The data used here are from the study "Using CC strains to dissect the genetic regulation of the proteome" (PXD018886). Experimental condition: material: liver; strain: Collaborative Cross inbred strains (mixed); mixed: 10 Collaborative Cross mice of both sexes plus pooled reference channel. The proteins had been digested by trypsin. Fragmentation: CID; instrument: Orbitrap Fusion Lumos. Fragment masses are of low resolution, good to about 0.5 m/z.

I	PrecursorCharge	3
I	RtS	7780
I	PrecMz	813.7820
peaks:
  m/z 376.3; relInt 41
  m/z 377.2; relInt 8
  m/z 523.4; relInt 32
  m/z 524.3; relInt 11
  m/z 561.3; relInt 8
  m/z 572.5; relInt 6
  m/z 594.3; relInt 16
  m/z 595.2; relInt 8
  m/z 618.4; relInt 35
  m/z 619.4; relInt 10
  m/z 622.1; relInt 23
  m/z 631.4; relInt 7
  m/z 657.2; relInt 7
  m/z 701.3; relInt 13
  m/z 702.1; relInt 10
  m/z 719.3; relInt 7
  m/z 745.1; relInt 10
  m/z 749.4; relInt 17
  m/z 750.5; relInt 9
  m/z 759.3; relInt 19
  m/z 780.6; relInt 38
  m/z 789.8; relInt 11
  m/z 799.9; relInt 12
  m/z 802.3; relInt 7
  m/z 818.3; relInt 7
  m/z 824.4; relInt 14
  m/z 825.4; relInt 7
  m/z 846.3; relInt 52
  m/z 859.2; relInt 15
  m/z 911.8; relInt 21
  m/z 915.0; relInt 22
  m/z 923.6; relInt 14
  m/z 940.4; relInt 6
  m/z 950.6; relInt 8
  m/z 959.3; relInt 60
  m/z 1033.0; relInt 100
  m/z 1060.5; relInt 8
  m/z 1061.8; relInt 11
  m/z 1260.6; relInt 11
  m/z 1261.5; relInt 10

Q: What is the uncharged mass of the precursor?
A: 2438.324 Da [(m/z − 1.00728) × 3].

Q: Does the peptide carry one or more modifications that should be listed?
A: Yes, namely a TMT 6/10/11-plex tag on the N-terminus and a TMT 6/10/11-plex tag on K19.

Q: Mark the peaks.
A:
- 376.3: y_1
- 523.4: y_2
- 594.3: y_3
- 824.4: y_5
- 719.3: b_4
- 818.3: b_5
- 1060.5: b_9
- 1260.6: b_11
- 759.3: b_13++
- 859.2: b_15++
- 959.3: b_17++
- 1033.0: b_18++
- 701.3: b_4-H2O
- 572.5: b_10-H2O++
- 923.6: y_6 or b_16++
- 377.2: y_1 isotope
- 524.3: y_2 isotope
- 595.2: y_3 isotope
- 825.4: y_5 isotope
- 1261.5: b_11 isotope

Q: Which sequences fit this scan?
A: {"(tmt)-NFLDVGGGATVQQVTEAFK(tmt)": "99%"}

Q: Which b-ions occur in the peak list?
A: b4, b5, b9, b11, b13, b15, b17 and b18.

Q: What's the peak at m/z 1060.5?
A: m/z 1060.5 is labelled b_9, which refers to the first 9 residues (NFLDVGGGA), charge 1+.